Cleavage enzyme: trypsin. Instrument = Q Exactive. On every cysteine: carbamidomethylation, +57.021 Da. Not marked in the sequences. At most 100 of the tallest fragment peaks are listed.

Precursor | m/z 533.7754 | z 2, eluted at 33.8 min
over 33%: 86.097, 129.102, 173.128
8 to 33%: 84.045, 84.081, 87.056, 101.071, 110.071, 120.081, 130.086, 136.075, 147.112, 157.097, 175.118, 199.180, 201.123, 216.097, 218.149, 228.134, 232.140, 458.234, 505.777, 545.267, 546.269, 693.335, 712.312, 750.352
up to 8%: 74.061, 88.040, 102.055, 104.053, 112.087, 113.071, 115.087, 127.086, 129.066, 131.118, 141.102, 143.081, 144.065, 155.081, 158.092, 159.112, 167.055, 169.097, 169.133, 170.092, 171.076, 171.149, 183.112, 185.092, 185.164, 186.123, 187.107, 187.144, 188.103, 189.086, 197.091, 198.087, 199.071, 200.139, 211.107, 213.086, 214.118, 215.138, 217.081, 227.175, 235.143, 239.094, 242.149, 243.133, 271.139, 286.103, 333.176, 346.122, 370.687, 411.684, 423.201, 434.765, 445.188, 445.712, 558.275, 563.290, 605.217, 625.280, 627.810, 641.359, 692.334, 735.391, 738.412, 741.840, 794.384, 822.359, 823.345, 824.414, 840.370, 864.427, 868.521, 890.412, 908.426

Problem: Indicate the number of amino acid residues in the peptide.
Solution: 9 residues.

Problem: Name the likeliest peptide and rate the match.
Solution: LLQSYEDAK
ID confidence: 0.99

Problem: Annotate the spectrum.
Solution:
imm. L/I: 86.10
y1-H2O: 129.10
a2: 199.18
imm. K-NH3: 84.08
y1: 147.11
imm. Y: 136.08
y2-NH3: 201.12
imm. Q: 101.07
y1-NH3: 130.09
imm. E-H2O: 84.05
y2: 218.15
y6: 712.31
imm. E: 102.06
y3: 333.18
y7-NH3: 823.35
b2: 227.18
imm. D: 88.04
y7: 840.37
y2-H2O: 200.14
y7-H2O++: 411.68
y5: 625.28
y4-NH3: 445.19
y7-H2O: 822.36
Looks chimeric with: GVNTFSPEGR/2 at m/z 532.26, with b2 157.10, y1 175.12, y2 232.14, b3 271.14, y4 458.23, y5 545.27, y6 692.33